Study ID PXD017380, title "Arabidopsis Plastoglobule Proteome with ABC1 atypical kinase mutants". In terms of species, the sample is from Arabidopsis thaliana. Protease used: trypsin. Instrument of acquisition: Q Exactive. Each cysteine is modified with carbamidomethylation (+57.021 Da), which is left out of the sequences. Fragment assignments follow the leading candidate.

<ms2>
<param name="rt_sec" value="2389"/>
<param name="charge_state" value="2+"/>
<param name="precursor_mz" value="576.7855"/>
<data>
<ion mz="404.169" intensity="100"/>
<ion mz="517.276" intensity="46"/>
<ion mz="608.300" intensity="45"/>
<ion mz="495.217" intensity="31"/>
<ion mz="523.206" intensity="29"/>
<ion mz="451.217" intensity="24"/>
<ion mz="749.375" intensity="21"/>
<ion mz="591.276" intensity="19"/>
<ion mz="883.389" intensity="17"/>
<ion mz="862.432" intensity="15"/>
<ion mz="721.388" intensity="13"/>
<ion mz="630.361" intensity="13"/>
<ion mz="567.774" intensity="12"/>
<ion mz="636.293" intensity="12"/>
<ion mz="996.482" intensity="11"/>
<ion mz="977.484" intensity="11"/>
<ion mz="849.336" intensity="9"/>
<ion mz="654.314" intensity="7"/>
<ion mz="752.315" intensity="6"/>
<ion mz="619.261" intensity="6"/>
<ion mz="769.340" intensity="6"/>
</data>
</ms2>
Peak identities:
* 517.28 = y4
* 630.36 = y5
* 769.34 = y6
* 883.39 = y7
* 996.48 = y8
* 523.21 = b5
* 636.29 = b6
* 749.38 = b7
* 752.32 = y6-NH3
* 619.26 = b6-NH3
* 495.22 = a5
* 608.30 = a6
* 721.39 = a7
* 567.77 = p-H2O++
Suggested sequence: GVLNDLLDNR and an aluminium ion in place of three protons (+23.958 Da), position not fixed by the fragments (high, 90%)